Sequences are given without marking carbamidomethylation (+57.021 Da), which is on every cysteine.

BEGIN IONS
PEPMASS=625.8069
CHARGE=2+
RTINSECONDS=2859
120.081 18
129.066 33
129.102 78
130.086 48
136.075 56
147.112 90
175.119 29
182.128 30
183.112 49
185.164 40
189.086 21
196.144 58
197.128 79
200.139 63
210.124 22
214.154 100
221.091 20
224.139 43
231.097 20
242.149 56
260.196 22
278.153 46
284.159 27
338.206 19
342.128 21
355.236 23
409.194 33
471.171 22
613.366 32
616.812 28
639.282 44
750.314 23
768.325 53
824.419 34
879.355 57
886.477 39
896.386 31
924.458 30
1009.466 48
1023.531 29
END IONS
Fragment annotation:
147.11 y1
278.15 y2
409.19 y3
639.28 y5
768.33 y6
896.39 y7
1009.47 y8
242.15 b2
355.24 b3
129.10 y1-H2O
130.09 y1-NH3
750.31 y6-H2O
879.36 y7-NH3
224.14 b2-H2O
338.21 b3-NH3
824.42 b7-H2O
214.15 a2
231.10 internal-ET
Sequences that fit: {"QLLQETEMMK": "99%"}
Share of listed intensity explained: 52%
Cleavages seen: 7 of 9
Taxon: Mus musculus
Residues whose order the peaks leave open: Q1-L2, T6-E7

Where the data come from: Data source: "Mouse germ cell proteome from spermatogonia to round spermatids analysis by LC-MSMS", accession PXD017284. Sample from Mus musculus. Sample conditions: material: male germ cells; time: round spermatids; fraction: fraction 1. Cleavage enzyme: trypsin. Note that the data were acquired on Q Exactive HF with HCD fragmentation.